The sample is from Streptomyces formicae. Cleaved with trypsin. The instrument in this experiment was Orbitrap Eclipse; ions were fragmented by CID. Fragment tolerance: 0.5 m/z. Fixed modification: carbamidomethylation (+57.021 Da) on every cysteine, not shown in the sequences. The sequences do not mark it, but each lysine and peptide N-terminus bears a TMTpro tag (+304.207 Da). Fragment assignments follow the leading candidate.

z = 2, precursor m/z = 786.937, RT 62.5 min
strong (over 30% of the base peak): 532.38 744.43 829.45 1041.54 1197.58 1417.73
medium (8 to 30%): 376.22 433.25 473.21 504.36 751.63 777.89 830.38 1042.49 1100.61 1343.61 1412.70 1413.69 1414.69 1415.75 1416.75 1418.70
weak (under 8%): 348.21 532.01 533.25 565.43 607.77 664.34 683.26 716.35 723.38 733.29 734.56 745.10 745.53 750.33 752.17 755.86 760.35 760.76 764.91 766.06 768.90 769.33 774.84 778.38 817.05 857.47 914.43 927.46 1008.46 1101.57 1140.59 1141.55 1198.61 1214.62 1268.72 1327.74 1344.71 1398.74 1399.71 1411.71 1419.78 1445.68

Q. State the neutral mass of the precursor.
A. The calculation (m/z − 1.00728) × 2 returns 1571.859 Da.

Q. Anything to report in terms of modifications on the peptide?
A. No modification to report.

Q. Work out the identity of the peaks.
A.
  473.21 y4
  829.45 y8
  1041.54 y10 +PD
  1140.59 y11 +V
  1197.58 y12 +G
  376.22 b1 +A
  433.25 b2 +G
  532.38 b3 +V
  744.43 b5 +PD
  857.47 b6 +L
  914.43 b7 +G
  1100.61 b9 +GE
  1214.62 b10 +N
  1327.74 b11 +I
  1398.74 b12 +A
  927.46 y9-NH3
  348.21 a1
  504.36 a3
  777.89 precursor-H2O^2+
  533.25 b3 iso1
  830.38 y8 iso1
  1042.49 y10 iso1
  1101.57 b9 iso1
  1141.55 y11 iso1
  1198.61 y12 iso1
  1399.71 b12 iso1

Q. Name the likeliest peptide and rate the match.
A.
1) AGVPDLGGENIAR: 99%

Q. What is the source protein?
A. Allergen V5/Tpx-1 related (KY5_5757c, A0A291QH60), residues 235 to 247.

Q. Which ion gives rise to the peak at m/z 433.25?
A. At m/z 433.25: b2, corresponding to the first 2 residues (AG), charge 1+.

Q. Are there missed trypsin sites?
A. None were missed.